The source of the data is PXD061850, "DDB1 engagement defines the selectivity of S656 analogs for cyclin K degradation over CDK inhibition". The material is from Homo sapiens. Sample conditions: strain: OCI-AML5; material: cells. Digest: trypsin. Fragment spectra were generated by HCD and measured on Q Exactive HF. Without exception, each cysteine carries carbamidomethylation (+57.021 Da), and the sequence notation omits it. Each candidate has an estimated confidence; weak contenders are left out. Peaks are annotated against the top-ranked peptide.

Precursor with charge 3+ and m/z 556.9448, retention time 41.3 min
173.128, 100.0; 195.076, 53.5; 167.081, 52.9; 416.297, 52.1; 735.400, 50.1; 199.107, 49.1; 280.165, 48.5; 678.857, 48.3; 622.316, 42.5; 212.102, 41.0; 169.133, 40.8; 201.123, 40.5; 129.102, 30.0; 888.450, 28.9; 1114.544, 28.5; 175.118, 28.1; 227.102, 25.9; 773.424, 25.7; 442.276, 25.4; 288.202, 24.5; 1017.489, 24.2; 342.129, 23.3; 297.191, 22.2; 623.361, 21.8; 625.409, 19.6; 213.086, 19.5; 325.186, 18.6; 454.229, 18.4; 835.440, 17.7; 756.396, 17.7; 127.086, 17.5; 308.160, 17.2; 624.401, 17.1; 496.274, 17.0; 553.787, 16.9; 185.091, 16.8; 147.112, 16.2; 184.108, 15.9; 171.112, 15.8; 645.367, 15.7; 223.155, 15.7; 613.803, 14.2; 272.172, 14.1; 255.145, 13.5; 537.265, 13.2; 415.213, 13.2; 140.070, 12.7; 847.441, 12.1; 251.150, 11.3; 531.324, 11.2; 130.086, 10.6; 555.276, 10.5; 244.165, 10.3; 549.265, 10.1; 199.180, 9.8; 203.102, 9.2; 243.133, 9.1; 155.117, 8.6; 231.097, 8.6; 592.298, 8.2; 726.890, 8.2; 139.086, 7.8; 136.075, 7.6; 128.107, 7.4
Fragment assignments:
147.112,y(1) +K
416.297,y(3) +LR
531.324,y(4) +D
645.367,y(5) +N
773.424,y(6) +Q
888.450,y(7) +D
1017.489,y(8) +E
1114.544,y(9) +P
212.102,b(2) +(+26.02)-QG
325.186,b(3) +I
454.229,b(4) +E
555.276,b(5) +T
129.102,y(1)-H2O
130.086,y(1)-NH3
756.396,y(6)-NH3
549.265,y(9)-NH3^2
195.076,b(2)-NH3
308.160,b(3)-NH3
537.265,b(5)-H2O
127.086,a(1)
184.108,a(2)
297.191,a(3)
342.129,PED internal
Sequence: (+26.02)-QGIETPEDQNDLRK
Match probability: 85%
Competing matches: none
Intensity explained: 36%; Protein match: Splicing factor 1 (SF1, Q15637); Location: 228-241; Taxon: Homo sapiens; Order taken from the database: Q1-G2, L12-R13